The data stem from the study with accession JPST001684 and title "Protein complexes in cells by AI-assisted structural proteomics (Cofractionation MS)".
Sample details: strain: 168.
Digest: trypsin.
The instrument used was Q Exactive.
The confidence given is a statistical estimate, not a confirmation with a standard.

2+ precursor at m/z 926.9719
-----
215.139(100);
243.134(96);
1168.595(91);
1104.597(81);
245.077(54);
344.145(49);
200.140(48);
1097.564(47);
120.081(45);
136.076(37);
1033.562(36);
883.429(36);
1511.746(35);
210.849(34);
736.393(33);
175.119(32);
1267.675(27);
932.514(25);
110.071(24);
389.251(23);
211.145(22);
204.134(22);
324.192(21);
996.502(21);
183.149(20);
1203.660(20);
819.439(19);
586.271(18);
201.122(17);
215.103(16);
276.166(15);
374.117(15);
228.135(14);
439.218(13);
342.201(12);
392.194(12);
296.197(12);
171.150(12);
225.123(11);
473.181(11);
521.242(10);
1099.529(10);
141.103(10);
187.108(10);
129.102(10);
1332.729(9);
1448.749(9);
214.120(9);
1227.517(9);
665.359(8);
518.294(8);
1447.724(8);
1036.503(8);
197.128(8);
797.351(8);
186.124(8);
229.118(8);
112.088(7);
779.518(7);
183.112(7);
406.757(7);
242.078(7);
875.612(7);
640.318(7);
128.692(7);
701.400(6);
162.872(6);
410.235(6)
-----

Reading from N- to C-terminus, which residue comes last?
R = arginine.

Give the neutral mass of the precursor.
1851.929 Da, which is the difference m/z − 1.00728 multiplied by 2.

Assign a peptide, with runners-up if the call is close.
ELVDEVATLM[Oxidation]AFEITR
Posterior probability: 99%
Could also be: none

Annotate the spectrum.
ion	m/z
imm R-NH3	112.09
imm F	120.08
y1	175.12
int(VD-CO)	187.11
int(EV-CO)	201.12
int(VD)	215.10
a2	215.14
b2-H2O	225.12
int(EV)	229.12
b2	243.13
int(DE)	245.08
y2	276.17
b3-H2O	324.19
b3	342.20
int(VDE)	344.15
y3	389.25
b4-H2O	439.22
y4	518.29
b5	586.27
y5	665.36
y6	736.39
y7-CH4SO	819.44
y7	883.43
y8-CH4SO	932.51
y8	996.50
y9-CH4SO	1033.56
y9	1097.56
b10-H2O	1099.53
y10-CH4SO	1104.60
y10	1168.60
y11	1267.68
y13	1511.75

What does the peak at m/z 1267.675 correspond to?
The ion y11 accounts for m/z 1267.675: the last 11 residues (VATLMAFEITR), charge 1+.

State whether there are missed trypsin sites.
Missed cleavages: none.

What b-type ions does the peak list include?
b2, b3 and b5.

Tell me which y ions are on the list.
y1, y2, y3, y4, y5, y6, y7, y8, y9, y10, y11 and y13.